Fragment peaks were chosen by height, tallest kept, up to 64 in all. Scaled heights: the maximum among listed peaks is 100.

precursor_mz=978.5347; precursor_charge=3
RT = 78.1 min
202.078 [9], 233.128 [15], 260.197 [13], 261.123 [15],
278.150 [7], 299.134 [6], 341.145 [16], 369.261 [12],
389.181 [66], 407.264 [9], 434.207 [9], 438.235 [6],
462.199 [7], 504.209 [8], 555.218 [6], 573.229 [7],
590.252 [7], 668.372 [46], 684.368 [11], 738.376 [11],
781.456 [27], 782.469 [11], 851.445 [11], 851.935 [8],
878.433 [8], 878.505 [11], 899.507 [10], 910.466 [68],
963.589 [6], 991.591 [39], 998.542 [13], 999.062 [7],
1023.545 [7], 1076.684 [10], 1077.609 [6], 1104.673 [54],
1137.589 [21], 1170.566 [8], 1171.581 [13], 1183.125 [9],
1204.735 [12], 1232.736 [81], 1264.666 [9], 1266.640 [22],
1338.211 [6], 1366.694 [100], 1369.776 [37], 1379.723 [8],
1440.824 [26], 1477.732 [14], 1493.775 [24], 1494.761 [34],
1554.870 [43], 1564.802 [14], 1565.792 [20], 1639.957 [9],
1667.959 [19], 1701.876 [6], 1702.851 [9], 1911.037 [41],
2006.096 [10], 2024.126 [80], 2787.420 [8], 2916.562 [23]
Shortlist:
#1 VLRPSDIPLIQHANIENLPENYFLK | 99%
PTMs: none; Theoretical neutral mass: 2932.5811 Da; Matched intensity: 62%; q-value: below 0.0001; Protein: N-acetyltransferase domain-containing protein (SMACR_05534, A0A8S8ZZ98); Residues: 5-29; Measured neutral mass: 2932.582 Da
Fragment matches: 1232.736: b11; 2024.126: b18; 910.466: y7; 1104.673: b10; 668.372: b6; 1554.870: b14; 1911.037: b17; 991.591: b9; 1369.776: b12; 781.456: b7; 1440.824: b13; 1493.775: y12; 1266.640: y10; 1137.589: y9; 1667.959: b15; 341.145: int(PEN); 1564.802: y13; 260.197: y2; 1204.735: a11; 369.261: b3; 738.376: y12-H2O^2+; 851.445: y14^2+; 684.368: y5; 878.505: b8; 2006.096: b18-H2O; 1076.684: a10; 1639.957: a15; 407.264: y3; 504.209: int(PENY); 1379.723: y11; 1023.545: y8; 1701.876: y14
Probably mixed in: SNPYQPVGDFLSNVGSFK, 2+, precursor 978.48. Ions: 299.134: b3; 438.235: y4; 462.199: b4; 590.252: b5; 1366.694: y13; 1494.761: y14

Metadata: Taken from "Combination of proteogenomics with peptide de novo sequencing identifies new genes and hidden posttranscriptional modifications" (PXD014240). The specimen is from Sordaria macrospora. Recorded for this sample: strain: R19027 (wild type); genotype: wild type; genome: PRJNA391581; material: mycelium; time: 7 days; medium: BMM liquid medium; method: trypsin digestion, pH 8. Enzyme: trypsin.